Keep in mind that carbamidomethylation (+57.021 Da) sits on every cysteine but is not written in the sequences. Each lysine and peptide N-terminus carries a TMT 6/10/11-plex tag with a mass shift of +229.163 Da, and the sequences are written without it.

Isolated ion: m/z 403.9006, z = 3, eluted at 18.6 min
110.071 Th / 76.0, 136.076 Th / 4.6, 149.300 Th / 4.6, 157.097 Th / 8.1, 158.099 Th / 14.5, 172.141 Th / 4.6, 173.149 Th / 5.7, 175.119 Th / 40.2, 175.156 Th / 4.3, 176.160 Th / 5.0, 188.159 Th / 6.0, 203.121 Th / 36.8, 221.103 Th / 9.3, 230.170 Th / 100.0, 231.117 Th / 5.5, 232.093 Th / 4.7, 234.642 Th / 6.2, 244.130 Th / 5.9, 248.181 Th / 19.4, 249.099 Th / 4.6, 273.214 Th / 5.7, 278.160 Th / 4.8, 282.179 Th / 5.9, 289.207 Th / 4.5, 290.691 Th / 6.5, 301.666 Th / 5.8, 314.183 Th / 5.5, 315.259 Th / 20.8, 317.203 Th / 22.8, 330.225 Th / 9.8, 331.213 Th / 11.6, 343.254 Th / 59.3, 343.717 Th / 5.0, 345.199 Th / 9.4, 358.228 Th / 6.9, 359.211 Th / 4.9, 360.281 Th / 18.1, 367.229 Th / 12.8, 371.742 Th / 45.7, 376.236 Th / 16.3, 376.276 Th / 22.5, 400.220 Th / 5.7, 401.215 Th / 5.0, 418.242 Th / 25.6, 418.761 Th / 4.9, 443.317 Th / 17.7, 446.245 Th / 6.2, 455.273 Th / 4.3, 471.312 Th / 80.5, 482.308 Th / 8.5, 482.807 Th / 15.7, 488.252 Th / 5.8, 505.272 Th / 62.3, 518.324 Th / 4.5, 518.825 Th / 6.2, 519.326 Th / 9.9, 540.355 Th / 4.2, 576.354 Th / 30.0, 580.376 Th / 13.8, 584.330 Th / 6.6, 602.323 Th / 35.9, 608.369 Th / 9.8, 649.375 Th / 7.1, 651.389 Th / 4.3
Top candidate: LQHPSSGVR
How sure: 99%
Modifications: only the fixed ones | Theoretical neutral mass: 1208.6829 Da | Protein match: OTU domain-containing protein 4 (Otud4, B2RRE7) | Position in protein: 379-387 | Neutral mass: 1208.680 Da
Matched peaks: 110.07 = immonium H, 157.10 = int. GV, 175.12 = y1, 230.17 = whole tag, 232.09 = int. SSG, 244.13 = int. SGV, 301.67 = y6^2, 314.18 = y3-NH3, 315.26 = a1, 331.21 = y3, 343.25 = b1, 401.22 = y4-NH3, 418.24 = y4, 443.32 = a2, 471.31 = b2, 488.25 = y5-NH3, 505.27 = y5, 580.38 = a3, 602.32 = y6, 608.37 = b3

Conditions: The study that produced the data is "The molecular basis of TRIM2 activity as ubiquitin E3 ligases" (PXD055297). The study covers Homo sapiens and Mus musculus. Experimental condition: method: TMT isobaric labelling, high pH reversed-phase fractionation, nanoLC-MS/MS DDA; fraction: fraction 10. Enzyme: trypsin. The technique used to fragment the peptides was HCD.